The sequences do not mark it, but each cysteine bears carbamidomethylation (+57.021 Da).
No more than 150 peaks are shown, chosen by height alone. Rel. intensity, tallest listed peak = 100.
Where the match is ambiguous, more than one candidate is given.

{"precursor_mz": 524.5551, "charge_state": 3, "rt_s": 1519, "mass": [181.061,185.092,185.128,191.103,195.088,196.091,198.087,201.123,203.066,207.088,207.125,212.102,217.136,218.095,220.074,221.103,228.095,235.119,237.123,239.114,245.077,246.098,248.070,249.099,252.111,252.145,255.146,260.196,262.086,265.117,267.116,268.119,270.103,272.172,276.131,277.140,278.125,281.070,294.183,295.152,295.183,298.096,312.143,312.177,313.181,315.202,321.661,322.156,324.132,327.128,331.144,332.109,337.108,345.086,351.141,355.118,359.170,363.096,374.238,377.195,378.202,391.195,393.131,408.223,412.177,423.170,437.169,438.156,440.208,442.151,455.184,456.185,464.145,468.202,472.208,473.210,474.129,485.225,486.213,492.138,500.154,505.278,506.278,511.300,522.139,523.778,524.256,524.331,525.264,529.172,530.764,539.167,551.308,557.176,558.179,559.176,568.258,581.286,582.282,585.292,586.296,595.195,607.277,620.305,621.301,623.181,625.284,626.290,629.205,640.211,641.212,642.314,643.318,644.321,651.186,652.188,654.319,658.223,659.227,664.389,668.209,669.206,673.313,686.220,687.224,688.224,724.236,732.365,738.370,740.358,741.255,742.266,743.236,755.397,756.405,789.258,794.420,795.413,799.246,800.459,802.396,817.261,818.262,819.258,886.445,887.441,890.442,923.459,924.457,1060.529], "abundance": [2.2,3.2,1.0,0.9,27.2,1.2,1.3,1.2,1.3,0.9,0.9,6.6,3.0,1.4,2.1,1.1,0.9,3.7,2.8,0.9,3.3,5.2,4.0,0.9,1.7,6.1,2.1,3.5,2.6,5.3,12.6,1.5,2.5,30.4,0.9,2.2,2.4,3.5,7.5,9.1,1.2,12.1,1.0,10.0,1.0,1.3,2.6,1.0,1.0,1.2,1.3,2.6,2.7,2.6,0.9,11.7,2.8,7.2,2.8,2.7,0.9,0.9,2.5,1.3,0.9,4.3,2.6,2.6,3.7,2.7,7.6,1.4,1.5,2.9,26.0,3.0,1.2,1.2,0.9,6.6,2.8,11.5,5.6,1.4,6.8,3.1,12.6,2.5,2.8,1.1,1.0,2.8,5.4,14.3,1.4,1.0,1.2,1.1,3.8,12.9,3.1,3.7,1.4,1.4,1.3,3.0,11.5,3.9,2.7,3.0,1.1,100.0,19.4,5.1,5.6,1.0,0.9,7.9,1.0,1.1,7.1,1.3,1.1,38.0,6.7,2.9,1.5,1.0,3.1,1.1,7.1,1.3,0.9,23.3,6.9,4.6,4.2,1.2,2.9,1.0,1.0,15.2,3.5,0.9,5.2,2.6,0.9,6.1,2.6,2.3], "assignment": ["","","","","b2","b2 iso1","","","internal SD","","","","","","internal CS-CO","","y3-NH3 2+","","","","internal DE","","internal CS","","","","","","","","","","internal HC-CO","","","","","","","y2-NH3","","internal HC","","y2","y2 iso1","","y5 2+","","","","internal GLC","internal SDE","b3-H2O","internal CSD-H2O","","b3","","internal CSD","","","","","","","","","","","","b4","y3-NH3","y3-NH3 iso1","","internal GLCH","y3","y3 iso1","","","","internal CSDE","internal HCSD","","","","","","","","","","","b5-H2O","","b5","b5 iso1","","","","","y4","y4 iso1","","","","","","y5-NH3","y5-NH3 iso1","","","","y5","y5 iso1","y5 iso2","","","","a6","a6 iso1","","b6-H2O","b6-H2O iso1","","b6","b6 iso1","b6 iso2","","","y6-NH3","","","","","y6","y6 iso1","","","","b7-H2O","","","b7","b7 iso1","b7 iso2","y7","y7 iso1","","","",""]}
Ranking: {"GHCSDEMIGLCHR": "99%"}
PTMs: only the fixed ones
Theoretical neutral mass: 1570.6439 Da
Error: -0.3 ppm
Intensity explained: 62%
Bonds covered: 10 of 12
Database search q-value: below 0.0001
Residues the ladder does not order: G1-H2, H12-R13

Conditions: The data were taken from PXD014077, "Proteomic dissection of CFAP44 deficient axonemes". The analysed material came from Leishmania mexicana MHOM/GT/2001/U1103. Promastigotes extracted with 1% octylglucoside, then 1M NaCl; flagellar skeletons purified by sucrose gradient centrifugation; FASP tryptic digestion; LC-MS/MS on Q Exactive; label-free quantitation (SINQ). Experimental condition: strain: MHOM/GT/2001/U1103 Cas9 T7; material: flagellar skeletons (axonemes) of promastigotes; genotype: parental (Cas9 T7); extract: detergent- and salt-insoluble flagellar skeleton fraction. The protein sample was treated with trypsin for digestion. Instrument and fragmentation method: Q Exactive, HCD.